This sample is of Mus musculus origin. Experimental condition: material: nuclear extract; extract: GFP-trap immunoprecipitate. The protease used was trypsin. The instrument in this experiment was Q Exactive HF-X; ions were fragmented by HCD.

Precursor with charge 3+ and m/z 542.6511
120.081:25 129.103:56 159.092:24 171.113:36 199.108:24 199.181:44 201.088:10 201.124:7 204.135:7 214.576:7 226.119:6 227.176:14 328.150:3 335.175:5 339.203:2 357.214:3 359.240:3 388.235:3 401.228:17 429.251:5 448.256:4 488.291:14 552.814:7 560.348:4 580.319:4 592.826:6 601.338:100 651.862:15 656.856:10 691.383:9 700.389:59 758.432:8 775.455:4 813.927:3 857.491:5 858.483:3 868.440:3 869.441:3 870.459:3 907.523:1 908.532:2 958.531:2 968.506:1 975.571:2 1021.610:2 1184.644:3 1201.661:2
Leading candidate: ILPTPETVPFRLSR (0.90)
Modifications: none | Formula: C75H124N20O20 | Calculated mass: 1624.9301 Da | Cleavages seen: 6 of 13 | Organism: Mus musculus | Precursor neutral mass: 1624.931 Da | Residues whose order the peaks leave open: T7-V8, P9-R14
Ion assignments:
120.081 25 imm F
129.103 56 ?
159.092 24 ?
171.113 36 int PT-CO
199.108 24 int PT
199.181 44 a(2)
201.088 10 ?
201.124 7 int TV
204.135 7 ?
214.576 7 ?
226.119 6 ?
227.176 14 b(2)
328.150 3 int TPE
335.175 5 ?
339.203 2 ?
357.214 3 ?
359.240 3 ?
388.235 3 y(6)++
401.228 17 int PFR
429.251 5 y(7)-NH3++
448.256 4 ?
488.291 14 y(8)++
552.814 7 y(9)++
560.348 4 ?
580.319 4 ?
592.826 6 y(10)-NH3++
601.338 100 y(10)++
651.862 15 y(11)++
656.856 10 ?
691.383 9 y(12)-H2O++
700.389 59 y(12)++
758.432 8 y(6)-NH3
775.455 4 y(6)
813.927 3 ?
857.491 5 y(7)-NH3
858.483 3 ?
868.440 3 ?
869.441 3 ?
870.459 3 ?
907.523 1 ?
908.532 2 ?
958.531 2 ?
968.506 1 ?
975.571 2 y(8)
1021.610 2 ?
1184.644 3 y(10)-NH3
1201.661 2 y(10)